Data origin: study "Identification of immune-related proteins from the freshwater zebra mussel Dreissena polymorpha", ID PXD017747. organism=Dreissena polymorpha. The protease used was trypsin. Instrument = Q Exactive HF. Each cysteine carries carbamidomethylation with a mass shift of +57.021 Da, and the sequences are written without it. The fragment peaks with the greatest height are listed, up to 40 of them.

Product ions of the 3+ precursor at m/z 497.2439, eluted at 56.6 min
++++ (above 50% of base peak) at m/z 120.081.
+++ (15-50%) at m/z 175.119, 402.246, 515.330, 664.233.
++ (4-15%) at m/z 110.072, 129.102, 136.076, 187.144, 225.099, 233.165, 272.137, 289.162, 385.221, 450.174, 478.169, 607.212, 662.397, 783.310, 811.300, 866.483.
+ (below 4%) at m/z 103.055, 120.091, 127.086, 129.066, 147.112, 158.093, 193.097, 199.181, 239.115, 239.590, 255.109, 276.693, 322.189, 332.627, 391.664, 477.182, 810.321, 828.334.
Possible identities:
1. QNDHEGFFLINR (prob. 99%)
PTMs: none
Calculated monoisotopic mass: 1488.7110 Da
Precursor error: -0.7 ppm
Explained intensity: 78%
Bond coverage: 6 of 11
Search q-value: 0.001
Protein: Exportin-2 (DPMN_084374, A0A9D4BBY9)
Residues: 383-394
Measured neutral mass: 1488.710 Da
Order not fixed by the main ion series: Q1-E5, G6-F7
Annotated peaks:
110.072,Imm-H
120.081,Imm-F
158.093,y1-NH3
175.119,y1
225.099,b2-H2O
239.590,b4-NH3^2+
272.137,y2-NH3
289.162,y2
385.221,y3-NH3
402.246,y3
477.182,b4-H2O
478.169,b4-NH3
515.330,y4
607.212,b5-NH3
662.397,y5
664.233,b6-NH3
810.321,b7-H2O
811.300,b7-NH3
828.334,b7
866.483,y7